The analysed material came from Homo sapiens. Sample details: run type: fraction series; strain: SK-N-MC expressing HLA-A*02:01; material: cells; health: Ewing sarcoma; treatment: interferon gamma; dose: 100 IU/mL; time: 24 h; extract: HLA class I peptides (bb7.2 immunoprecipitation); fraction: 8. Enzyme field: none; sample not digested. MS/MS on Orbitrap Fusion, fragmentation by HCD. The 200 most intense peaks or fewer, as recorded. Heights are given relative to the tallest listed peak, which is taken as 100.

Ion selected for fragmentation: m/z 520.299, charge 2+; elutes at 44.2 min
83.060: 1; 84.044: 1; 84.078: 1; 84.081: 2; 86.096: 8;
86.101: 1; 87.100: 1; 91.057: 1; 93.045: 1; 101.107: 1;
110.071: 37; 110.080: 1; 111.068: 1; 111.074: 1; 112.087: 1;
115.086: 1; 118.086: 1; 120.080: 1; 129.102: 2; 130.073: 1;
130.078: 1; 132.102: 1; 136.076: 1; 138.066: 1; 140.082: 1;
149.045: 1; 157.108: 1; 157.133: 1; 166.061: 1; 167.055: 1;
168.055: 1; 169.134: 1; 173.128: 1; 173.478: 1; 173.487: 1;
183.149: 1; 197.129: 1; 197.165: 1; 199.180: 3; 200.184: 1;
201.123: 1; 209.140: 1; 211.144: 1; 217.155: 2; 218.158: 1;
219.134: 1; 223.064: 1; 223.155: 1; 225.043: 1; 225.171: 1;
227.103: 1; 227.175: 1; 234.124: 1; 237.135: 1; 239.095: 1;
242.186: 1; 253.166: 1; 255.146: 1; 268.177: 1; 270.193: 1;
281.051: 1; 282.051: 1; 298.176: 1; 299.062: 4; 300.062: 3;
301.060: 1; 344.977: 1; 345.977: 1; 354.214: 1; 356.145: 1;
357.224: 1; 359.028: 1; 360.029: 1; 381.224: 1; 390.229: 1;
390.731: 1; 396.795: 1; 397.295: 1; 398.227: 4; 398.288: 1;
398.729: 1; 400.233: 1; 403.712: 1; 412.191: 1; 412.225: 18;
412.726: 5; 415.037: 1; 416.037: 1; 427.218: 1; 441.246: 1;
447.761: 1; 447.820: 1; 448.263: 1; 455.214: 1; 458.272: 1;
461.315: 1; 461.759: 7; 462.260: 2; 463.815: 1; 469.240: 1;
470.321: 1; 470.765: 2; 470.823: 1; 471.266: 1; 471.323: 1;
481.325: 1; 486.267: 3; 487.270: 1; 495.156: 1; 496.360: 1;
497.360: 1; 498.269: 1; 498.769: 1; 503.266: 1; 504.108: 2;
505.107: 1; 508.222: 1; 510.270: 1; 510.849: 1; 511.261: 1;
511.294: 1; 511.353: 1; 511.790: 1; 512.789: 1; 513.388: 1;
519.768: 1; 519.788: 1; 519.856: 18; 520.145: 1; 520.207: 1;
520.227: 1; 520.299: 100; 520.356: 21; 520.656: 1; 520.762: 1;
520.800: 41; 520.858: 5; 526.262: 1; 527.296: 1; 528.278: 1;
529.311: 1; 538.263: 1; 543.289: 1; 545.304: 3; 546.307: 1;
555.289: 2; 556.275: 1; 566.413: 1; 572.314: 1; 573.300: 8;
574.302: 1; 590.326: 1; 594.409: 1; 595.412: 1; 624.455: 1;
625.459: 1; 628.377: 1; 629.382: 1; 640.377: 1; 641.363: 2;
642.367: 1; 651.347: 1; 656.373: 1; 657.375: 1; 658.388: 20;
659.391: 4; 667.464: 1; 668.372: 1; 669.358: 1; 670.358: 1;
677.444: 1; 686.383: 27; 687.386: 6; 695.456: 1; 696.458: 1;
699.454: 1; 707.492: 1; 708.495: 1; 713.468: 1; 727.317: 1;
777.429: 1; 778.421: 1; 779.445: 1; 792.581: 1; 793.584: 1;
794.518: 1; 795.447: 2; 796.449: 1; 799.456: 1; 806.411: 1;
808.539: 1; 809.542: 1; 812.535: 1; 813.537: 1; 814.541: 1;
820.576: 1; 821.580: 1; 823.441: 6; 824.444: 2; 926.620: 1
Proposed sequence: RLSESLHVV (0.99)
Mods: none | Chemical formula: C45H78N14O14 | Matched intensity: 62% | Backbone bonds with an ion: 7 of 8 | Organism: Homo sapiens | Precursor neutral mass: 1038.583 Da | Stretches of unproven order: R1-L2
Assigned peaks:
| m/z | ion |
|---|---|
| 118.086 | y1 |
| 217.155 | y2 |
| 354.214 | y3 |
| 270.193 | b2 |
| 357.224 | b3 |
| 486.267 | b4 |
| 573.300 | b5 |
| 686.383 | b6 |
| 823.441 | b7 |
| 412.225 | b7^2 |
| 461.759 | b8^2 |
| 253.166 | b2-NH3 |
| 469.240 | b4-NH3 |
| 555.289 | b5-H2O |
| 556.275 | b5-NH3 |
| 668.372 | b6-H2O |
| 669.358 | b6-NH3 |
| 806.411 | b7-NH3 |
| 403.712 | b7-NH3^2 |
| 458.272 | a4 |
| 545.304 | a5 |
| 658.388 | a6 |
| 795.447 | a7 |
| 511.294 | parent-H2O^2 |
| 520.299 | parent^2 |
| 173.128 | int(LS-CO) |
| 201.123 | int(LS) |
| 209.140 | int(HV-CO) |
| 237.135 | int(HV) |
| 84.044 | E-H2O immonium |
| 86.096 | L/I immonium |
| 110.071 | H immonium |
| 112.087 | R-NH3 immonium |
| 87.100 | L/I immonium M+1 |
| 111.074 | H immonium M+1 |
| 218.158 | y2 M+1 |
| 412.726 | b7^2 M+1 |
| 462.260 | b8^2 M+1 |
| 487.270 | b4 M+1 |
| 546.307 | a5 M+1 |
| 574.302 | b5 M+1 |
| 659.391 | a6 M+1 |
| 670.358 | b6-NH3 M+1 |
| 687.386 | b6 M+1 |
| 796.449 | a7 M+1 |
| 824.444 | b7 M+1 |
Probable second peptide in the scan: LIIRKPVTV (2+), giving y2 219.134, b2 227.175, b4 496.360, b5 624.455, y6 699.454, y7 812.535, b7 820.576